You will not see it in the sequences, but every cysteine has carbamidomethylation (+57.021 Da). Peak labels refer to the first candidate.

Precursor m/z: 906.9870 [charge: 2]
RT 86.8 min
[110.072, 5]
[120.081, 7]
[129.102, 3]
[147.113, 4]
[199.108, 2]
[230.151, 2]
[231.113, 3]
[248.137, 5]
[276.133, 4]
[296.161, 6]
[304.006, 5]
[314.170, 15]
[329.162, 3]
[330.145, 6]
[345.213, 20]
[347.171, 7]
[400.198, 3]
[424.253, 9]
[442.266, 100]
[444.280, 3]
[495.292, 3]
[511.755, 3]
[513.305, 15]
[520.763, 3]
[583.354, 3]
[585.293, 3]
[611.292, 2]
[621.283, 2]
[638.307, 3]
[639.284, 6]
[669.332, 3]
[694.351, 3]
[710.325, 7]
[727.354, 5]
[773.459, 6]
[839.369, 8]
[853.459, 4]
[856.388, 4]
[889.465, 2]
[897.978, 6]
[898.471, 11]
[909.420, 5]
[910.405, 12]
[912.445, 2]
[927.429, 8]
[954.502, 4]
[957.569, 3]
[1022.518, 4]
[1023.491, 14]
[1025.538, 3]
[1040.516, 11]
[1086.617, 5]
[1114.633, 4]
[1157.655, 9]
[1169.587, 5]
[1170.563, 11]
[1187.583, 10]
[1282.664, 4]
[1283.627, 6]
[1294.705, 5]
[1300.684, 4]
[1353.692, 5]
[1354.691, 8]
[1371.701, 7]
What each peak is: 147.113 y1 +K, 345.213 y3 +PT, 442.266 y4 +P, 513.305 y5 +A, 773.459 y7 +FI, 957.569 y9 +AI, 1086.617 y10 +E, 1157.655 y11 +A, 1294.705 y12 +H, 276.133 b2 +QF, 347.171 b3 +A, 727.354 b7, 856.388 b8 +E, 927.429 b9 +A, 1040.516 b10 +I, 520.763 b10++, 1187.583 b11 +F, 1300.684 b12 +I, 1371.701 b13 +A, 129.102 y1-H2O, 230.151 y2-H2O, 424.253 y4-H2O, 495.292 y5-H2O, 329.162 b3-H2O, 330.145 b3-NH3, 400.198 b4-H2O, 638.307 b6-H2O, 639.284 b6-NH3, 710.325 b7-NH3, 839.369 b8-NH3, 909.420 b9-H2O, 910.405 b9-NH3, 1022.518 b10-H2O, 1023.491 b10-NH3, 511.755 b10-H2O++, 1169.587 b11-H2O, 1170.563 b11-NH3, 585.293 b11-H2O++, 1282.664 b12-H2O, 1283.627 b12-NH3, 1353.692 b13-H2O, 1354.691 b13-NH3, 248.137 a2, 897.978 p-H2O++, 898.471 p-NH3++, 199.108 PT internal, 296.161 PPT internal, 314.170 EAI internal, 110.072 H immonium, 120.081 F immonium
Top candidate: QFAATHAEAIFIAPPTK [near certain]
PTMs: none
Elemental formula: C85H129N21O23
Precursor error: +1.3 ppm
Share of listed intensity explained: 91%
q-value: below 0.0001
Protein: Monooxygenase (HCBAA847_2291, A0AAI8QHA4)
Residues: 236-252
Protein's organism: Helicobacter cinaedi

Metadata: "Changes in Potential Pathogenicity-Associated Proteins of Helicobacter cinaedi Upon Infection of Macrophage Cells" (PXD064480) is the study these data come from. Sample source (organism): Helicobacter cinaedi CCUG 18818 = ATCC BAA-847. Sample conditions: strain: ATCC BAA-847. The digesting enzyme was trypsin. Measured on Q Exactive HF.